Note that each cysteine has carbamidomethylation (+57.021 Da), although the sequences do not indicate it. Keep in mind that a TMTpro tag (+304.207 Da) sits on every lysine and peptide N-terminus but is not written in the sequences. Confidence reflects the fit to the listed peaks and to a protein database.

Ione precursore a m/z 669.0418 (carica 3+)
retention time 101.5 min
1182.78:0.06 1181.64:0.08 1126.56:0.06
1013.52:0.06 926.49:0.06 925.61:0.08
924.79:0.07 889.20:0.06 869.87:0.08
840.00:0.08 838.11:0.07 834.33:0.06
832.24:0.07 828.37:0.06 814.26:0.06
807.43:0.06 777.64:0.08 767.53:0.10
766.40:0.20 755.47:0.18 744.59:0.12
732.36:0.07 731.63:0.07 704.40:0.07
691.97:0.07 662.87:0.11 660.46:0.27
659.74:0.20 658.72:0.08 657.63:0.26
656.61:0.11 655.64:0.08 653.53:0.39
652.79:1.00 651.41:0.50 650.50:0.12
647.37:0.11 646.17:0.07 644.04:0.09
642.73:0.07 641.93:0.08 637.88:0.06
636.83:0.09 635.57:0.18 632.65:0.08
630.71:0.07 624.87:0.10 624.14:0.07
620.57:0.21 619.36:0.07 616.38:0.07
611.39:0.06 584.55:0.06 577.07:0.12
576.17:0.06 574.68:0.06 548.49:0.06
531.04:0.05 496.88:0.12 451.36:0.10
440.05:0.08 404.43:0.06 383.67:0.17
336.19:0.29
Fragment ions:
y1 +K 451.36
y6 1013.52
y7 +L 1126.56
b6++ 496.88
b7++ +C 577.07
y3-H2O 651.41
b9-H2O++ 659.74
b4++ or y4++ 383.67
y8++ or b8++ 620.57
y4 or b4 766.40
Match: QVPHILCSPSMK
Confidence: 0.60
Could also be: nothing close
Neutral mass: 2004.104 Da

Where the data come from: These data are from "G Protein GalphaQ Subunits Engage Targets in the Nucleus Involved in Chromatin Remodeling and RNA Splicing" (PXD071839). The sample was prepared from Homo sapiens. Conditions of this sample: strain: HEK293A; material: cells; extract: streptavidin pulldown of biotinylated proteins; multiplexed conditions: Galphaq(Q209L)-TurboID, Galphaq(wild type)-TurboID, TurboID-CaaX control. Cleaved with trypsin. For these measurements the instrument was Orbitrap Fusion and fragmentation was done by CID. Fragment m/z values are accurate only to about 0.5.